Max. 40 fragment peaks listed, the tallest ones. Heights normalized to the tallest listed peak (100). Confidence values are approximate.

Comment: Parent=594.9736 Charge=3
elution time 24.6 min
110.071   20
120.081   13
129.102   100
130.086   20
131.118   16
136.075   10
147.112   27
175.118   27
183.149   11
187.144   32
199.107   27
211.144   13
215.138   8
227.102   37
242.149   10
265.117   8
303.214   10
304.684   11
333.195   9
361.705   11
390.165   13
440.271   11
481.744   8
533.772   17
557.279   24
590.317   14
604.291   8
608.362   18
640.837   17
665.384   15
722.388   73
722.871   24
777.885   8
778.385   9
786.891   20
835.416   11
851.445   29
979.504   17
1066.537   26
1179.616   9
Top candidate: LPEYTLSQEGGPAHKR
Estimated probability: 99%
Modified residues: none
Calculated mass: 1781.9060 Da
Matched intensity: 64%
Backbone bonds with an ion: 13 of 15
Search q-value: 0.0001
Neutral mass: 1781.899 Da
Order taken from the database: E3-Y4, P12-A13
Fragment matches:
175.118: y1
303.214: y2
440.271: y3
608.362: y5
304.684: y5^2+
665.384: y6
333.195: y6^2+
361.705: y7^2+
851.445: y8
979.504: y9
1066.537: y10
533.772: y10^2+
1179.616: y11
590.317: y11^2+
640.837: y12^2+
786.891: y14^2+
835.416: y15^2+
557.279: y15^3+
211.144: b2
604.291: b5
481.744: y9-17^2+
777.885: y14-18^2+
183.149: a2
187.144: internal-TL-28
199.107: internal-PE-28
215.138: internal-TL
227.102: internal-PE
265.117: internal-YT
390.165: internal-PEY
110.071: imm. H
136.075: imm. Y
778.385: y14-18^2+ M+1

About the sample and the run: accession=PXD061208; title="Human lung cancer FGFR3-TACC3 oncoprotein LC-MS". Sample: Homo sapiens. Recorded for this sample: strain: A549; material: cell lysate immunoprecipitate; genotype: FGFR3 overexpression; extract: anti-FLAG immunoprecipitation. Proteins were subjected to digestion with trypsin. Mass spectrometer: Orbitrap Exploris 480. Fragmentation method: HCD.